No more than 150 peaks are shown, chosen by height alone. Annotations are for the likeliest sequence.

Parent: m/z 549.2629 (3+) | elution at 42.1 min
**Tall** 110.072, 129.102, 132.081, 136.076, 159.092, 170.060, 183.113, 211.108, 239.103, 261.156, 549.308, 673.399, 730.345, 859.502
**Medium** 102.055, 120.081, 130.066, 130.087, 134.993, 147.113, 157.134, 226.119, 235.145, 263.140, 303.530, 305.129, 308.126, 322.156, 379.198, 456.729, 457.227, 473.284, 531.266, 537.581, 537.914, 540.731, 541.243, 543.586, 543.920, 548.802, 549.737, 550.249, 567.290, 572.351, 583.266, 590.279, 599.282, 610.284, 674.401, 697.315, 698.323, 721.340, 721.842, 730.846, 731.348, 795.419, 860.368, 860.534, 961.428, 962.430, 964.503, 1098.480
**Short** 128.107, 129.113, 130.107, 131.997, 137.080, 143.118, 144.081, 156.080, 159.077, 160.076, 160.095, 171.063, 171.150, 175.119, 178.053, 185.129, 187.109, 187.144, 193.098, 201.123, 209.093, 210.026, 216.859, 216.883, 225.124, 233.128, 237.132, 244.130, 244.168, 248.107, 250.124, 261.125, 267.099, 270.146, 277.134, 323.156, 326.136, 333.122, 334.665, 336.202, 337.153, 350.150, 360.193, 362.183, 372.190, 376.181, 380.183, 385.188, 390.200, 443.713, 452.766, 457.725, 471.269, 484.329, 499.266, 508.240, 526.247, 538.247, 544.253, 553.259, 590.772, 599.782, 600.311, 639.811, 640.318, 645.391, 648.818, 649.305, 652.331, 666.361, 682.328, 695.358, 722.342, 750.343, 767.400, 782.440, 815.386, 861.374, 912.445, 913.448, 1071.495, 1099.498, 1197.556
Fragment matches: y(1) = 147.113; y(2) = 261.156; y(3) = 390.200; y(4) = 553.259; y(4)^2 = 277.134; y(5) = 610.284; y(6) = 697.315; y(8) = 961.428; y(9) = 1098.480; y(10) = 1197.556; y(10)^2 = 599.282; y(11)^2 = 648.818; y(12)^2 = 730.345; b(2) = 350.150; b(12)^2 = 750.343; y(1)-H2O = 129.102; y(1)-NH3 = 130.087; y(2)-NH3 = 244.130; y(3)-H2O = 372.190; y(10)-H2O^2 = 590.279; y(10)-NH3^2 = 590.772; y(11)-H2O^2 = 639.811; y(12)-H2O^2 = 721.340; a(2) = 322.156; precursor-NH3^3 = 543.586; internal-YSG = 308.126; internal-VVH = 336.202; internal-YVVH = 499.266; E immonium = 102.055; H immonium = 110.072; Y immonium = 136.076; W immonium = 159.092; Y immonium M+1 = 137.080; W immonium M+1 = 160.095; a(2) M+1 = 323.156; precursor-NH3^3 M+1 = 543.920; precursor-NH3^3 M+2 = 544.253; y(10)^2 M+1 = 599.782; y(11)-H2O^2 M+1 = 640.318; y(6) M+1 = 698.323; y(12)-H2O^2 M+1 = 721.842; y(12)-H2O^2 M+2 = 722.342; y(12)^2 M+1 = 730.846; y(12)^2 M+2 = 731.348; y(8) M+1 = 962.430
Best match: WYVVHTYSGYENK (99%)
Chemical formula: C78H104N18O22
Theoretical neutral mass: 1644.7573 Da
Cleavages seen: 11 of 12
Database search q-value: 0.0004
Measured neutral mass: 1644.767 Da

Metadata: In terms of species, the sample is from Cohnella sp. The sample: strain: 56 VKM B-36720; genome: JAZDQE000000000; material: culture supernatant (secretome); extract: in-gel tryptic digest. Digestion enzyme: trypsin. Peptides were fragmented with HCD and the spectra were recorded on Q Exactive HF.